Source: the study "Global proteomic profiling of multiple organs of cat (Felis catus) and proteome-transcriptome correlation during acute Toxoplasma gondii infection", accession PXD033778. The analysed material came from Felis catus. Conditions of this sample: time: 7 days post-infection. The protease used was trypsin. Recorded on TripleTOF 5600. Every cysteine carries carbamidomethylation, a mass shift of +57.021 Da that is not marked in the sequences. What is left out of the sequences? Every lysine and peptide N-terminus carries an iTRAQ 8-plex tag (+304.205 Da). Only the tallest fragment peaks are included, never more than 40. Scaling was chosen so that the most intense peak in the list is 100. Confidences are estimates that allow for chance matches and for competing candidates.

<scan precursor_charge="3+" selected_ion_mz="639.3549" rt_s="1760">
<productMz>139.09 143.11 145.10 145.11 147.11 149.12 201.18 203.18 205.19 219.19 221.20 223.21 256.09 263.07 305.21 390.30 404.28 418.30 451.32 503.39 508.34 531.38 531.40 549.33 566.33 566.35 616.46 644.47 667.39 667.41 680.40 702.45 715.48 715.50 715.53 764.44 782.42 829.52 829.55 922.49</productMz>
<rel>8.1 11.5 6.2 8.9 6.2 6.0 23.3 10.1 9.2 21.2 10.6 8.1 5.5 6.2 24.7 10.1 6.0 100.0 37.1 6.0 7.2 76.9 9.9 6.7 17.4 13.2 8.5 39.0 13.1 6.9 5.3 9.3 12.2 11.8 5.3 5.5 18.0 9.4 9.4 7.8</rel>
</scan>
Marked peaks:
263.07 internal-M[Oxidation]D
305.21 tag ion
390.30 a1
418.30 b1
451.32 y1
503.39 a2
531.38 b2
549.33 y2-NH3
566.35 y2
616.46 a3
644.47 b3
667.39 y3
715.50 b4
782.42 y4
829.55 b5
Top hit: ILIANTGM[Oxidation]DTDK
Reliability: very strong
Modified residues: oxidation on M8; Monoisotopic mass: 1915.0546 Da; Cleavages seen: 9 of 11; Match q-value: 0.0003; Protein: T-complex protein 1 subunit beta (CCT2, A0ABI7WXP9); Taxon: Felis catus; Measured neutral mass: 1915.043 Da; Residues the ladder does not order: T6-M8